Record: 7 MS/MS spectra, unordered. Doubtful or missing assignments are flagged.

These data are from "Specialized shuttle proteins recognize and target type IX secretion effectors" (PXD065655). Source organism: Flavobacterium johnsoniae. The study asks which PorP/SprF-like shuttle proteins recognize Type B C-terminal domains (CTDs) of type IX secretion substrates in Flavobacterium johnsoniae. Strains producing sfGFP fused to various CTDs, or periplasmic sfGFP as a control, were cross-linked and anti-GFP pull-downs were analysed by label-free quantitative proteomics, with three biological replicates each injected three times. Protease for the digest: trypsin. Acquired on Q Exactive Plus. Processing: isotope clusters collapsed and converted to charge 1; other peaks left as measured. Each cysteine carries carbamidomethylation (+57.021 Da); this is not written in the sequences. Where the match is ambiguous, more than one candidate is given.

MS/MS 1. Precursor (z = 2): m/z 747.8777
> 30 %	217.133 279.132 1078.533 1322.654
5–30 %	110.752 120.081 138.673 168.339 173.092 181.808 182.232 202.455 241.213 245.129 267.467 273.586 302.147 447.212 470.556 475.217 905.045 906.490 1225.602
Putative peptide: IMNLSLPHNNEGR
How sure: probable, 90%
Modified residues: none | Elemental formula: C62H103N21O20S | Precursor error: -0.0 ppm | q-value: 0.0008 | Taxon: Flavobacterium johnsoniae
Labelled peaks: 217.133 = a2; 245.129 = b2; 475.217 = y4; 906.490 = b8

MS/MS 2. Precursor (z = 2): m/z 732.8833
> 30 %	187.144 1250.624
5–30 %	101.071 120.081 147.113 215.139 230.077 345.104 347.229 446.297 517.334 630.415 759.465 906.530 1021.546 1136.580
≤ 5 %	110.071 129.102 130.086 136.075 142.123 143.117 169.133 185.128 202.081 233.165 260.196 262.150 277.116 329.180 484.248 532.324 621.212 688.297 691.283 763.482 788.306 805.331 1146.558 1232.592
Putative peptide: TINDDFELAVSLK
How sure: confident, 99%
Modified residues: none | Elemental formula: C65H105N15O23 | Precursor error: +0.9 ppm | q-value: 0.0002 | Taxon: Flavobacterium johnsoniae
Labelled peaks: 120.081 = imm F; 129.102 = y1-H2O; 130.086 = y1-NH3; 147.113 = y1; 185.128 = internal LA; 187.144 = a2; 202.081 = internal ND-CO; 215.139 = b2; 230.077 = internal ND; 260.196 = y2; 277.116 = internal FE; 329.180 = b3; 345.104 = internal NDD; 347.229 = y3; 446.297 = y4; 517.334 = y5; 630.415 = y6; 688.297 = b6-H2O; 759.465 = y7; 906.530 = y8; 1021.546 = y9; 1136.580 = y10; 1250.624 = y11

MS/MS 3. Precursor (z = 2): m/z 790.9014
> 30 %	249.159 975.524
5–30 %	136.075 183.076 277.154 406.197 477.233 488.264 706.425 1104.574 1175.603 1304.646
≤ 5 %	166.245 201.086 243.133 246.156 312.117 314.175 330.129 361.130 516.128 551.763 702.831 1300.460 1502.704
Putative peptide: YIEAEPGDFITVAR
How sure: probable, 90%
Modified residues: none | Elemental formula: C72H109N17O23 | Precursor error: +0.0 ppm | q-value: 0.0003
Labelled peaks: 136.075 = imm Y; 183.076 = internal EA-H2O; 201.086 = internal EA; 243.133 = internal IE; 246.156 = y2; 249.159 = a2; 277.154 = b2; 312.117 = internal EAE-H2O; 330.129 = internal EAE; 406.197 = b3; 477.233 = b4; 488.264 = y9^2; 706.425 = y6; 975.524 = y9; 1104.574 = y10; 1175.603 = y11; 1304.646 = y12

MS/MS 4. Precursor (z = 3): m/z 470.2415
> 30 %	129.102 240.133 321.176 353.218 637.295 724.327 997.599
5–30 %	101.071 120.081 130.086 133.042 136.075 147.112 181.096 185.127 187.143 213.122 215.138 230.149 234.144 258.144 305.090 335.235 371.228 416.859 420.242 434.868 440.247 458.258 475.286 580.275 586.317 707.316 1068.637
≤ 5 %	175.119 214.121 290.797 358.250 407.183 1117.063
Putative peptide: KEM(+15.99)QINSAEKSK
How sure: probable, 90%
Modified residues: oxidation on M3 | Elemental formula: C57H101N17O22S | Precursor error: -0.1 ppm | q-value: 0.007 | Taxon: Flavobacterium johnsoniae
Labelled peaks: 101.071 = imm Q; 129.102 = y1-H2O; 130.086 = y1-NH3; 147.112 = y1; 230.149 = a2; 234.144 = y2; 240.133 = b2-H2O; 258.144 = b2

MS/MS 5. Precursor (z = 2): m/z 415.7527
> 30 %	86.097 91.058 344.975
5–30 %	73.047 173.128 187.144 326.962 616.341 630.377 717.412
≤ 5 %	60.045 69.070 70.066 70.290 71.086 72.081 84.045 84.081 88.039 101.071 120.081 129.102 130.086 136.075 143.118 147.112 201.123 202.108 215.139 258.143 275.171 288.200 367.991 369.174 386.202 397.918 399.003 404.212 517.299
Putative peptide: ISLLEQK
How sure: possible, 50%
Close rivals: ISILEQK (possible, 50%)
I/L variants: identical fragment masses.
Labelled peaks under the best match: 60.045 = imm S; 84.045 = imm E-H2O; 84.081 = imm K-NH3; 86.097 = imm L/I; 101.071 = imm Q; 129.102 = y1-H2O; 130.086 = y1-NH3; 147.112 = y1; 173.128 = a2; 201.123 = b2; 258.143 = y2-NH3; 275.171 = y2; 386.202 = y3-H2O; 404.212 = y3; 517.299 = y4; 630.377 = y5; 717.412 = y6

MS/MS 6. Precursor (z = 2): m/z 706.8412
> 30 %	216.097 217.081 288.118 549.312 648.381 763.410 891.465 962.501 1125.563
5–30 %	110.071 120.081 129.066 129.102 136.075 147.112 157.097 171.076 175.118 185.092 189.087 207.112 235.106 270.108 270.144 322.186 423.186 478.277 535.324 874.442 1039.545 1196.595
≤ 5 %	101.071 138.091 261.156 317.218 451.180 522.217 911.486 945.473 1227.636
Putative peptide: SEAYAQDVAGVFR
How sure: confident, 99%
Modified residues: none | Elemental formula: C62H93N17O21 | Precursor error: -3.8 ppm | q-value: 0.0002 | Taxon: Flavobacterium johnsoniae
Labelled peaks: 101.071 = imm Q; 120.081 = imm F; 129.066 = internal AG; 129.102 = internal GV-CO; 136.075 = imm Y; 157.097 = internal GV; 175.118 = y1; 189.087 = a2; 207.112 = internal AY-CO; 217.081 = b2; 235.106 = internal AY; 270.108 = b3-H2O; 288.118 = b3; 322.186 = y2; 423.186 = a4; 451.180 = b4; 478.277 = y4; 522.217 = b5; 549.312 = y5; 648.381 = y6; 763.410 = y7; 874.442 = y8-NH3; 891.465 = y8; 945.473 = y9-NH3; 962.501 = y9; 1125.563 = y10; 1196.595 = y11

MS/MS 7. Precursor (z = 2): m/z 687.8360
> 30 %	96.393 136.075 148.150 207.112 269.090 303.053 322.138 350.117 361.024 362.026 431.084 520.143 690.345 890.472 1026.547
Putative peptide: SFSYSIQNTTAR
How sure: probable, 90%
Modified residues: none | Elemental formula: C59H91N17O21 | Precursor error: -0.1 ppm | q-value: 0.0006
Labelled peaks: 136.075 = imm Y; 207.112 = a2; 322.138 = b3; 690.345 = y6; 890.472 = y8